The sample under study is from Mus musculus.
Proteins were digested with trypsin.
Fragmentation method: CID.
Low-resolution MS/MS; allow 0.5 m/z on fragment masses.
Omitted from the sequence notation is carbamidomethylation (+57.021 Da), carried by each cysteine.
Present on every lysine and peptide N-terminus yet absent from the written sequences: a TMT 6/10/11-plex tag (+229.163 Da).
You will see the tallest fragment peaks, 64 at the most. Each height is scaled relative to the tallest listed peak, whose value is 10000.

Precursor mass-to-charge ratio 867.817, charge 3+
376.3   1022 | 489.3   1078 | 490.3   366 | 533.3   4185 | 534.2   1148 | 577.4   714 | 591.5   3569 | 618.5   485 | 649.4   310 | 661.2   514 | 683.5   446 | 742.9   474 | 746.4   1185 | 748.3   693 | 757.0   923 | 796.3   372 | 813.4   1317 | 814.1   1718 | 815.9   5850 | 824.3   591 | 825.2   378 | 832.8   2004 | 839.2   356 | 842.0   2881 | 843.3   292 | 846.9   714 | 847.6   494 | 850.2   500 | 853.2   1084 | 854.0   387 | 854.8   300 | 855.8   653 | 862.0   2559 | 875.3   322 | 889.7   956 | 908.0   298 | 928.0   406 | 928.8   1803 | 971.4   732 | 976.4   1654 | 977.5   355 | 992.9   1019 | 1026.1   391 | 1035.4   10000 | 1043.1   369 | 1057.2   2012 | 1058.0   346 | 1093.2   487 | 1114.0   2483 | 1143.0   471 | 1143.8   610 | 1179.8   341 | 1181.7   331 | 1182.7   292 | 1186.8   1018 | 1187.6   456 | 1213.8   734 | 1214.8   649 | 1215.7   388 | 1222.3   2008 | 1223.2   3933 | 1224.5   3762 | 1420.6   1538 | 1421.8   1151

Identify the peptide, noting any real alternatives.
- STDGAYKPSFLTEQELK 0.99

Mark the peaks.
376.3 y1, 489.3 y2, 618.5 y3, 746.4 y4, 875.3 y5, 976.4 y6, 1420.6 y10, 889.7 y11++, 1035.4 y14++, 533.3 b3, 661.2 b5, 824.3 b6, 1181.7 b7, 591.5 b7++, 683.5 b9++, 757.0 b10++, 813.4 b11++, 928.8 b13++, 992.9 b14++, 1057.2 b15++, 1114.0 b16++, 1026.1 y14-H2O++, 862.0 precursor-H2O+++, 490.3 y2 13C, 534.2 b3 13C, 825.2 b6 13C, 977.5 y6 13C, 1182.7 b7 13C, 1421.8 y10 13C